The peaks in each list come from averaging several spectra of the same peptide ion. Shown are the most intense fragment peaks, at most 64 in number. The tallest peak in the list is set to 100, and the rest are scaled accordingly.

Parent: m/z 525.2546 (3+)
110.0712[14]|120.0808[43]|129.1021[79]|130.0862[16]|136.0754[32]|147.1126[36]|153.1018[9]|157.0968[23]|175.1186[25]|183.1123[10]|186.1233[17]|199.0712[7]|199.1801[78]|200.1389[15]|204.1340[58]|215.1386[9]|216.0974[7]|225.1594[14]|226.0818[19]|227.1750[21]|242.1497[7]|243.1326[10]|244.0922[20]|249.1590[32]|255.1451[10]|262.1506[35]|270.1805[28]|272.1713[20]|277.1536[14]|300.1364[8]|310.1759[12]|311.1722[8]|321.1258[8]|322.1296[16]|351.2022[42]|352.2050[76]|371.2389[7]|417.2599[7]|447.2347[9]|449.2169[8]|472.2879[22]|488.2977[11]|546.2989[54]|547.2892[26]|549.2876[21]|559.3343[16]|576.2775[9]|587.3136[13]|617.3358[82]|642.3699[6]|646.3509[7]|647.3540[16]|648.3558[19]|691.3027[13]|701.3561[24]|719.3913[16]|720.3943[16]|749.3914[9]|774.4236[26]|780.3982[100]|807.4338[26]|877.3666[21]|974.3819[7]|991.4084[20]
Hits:
1. LLENLNADDEHYK 0.99
PTMs: none
Theoretical neutral mass: 1572.7420 Da
Explained intensity: 25%
Protein's organism: Escherichia coli
Order not shown by the fragments: E3-L5, A7-D8
Fragment ions: 110.0712 is imm(H) | 129.1021 is y1-H2O | 130.0862 is y1-NH3 | 136.0754 is imm(Y) | 147.1126 is y1 | 199.1801 is a2 | 227.1750 is b2 | 310.1759 is y2 | 447.2347 is y3 | 576.2775 is y4 | 691.3027 is y5 | 877.3666 is y7 | 974.3819 is y8-NH3 | 991.4084 is y8

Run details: Sample species: Escherichia coli. MS2 fragmentation method: HCD.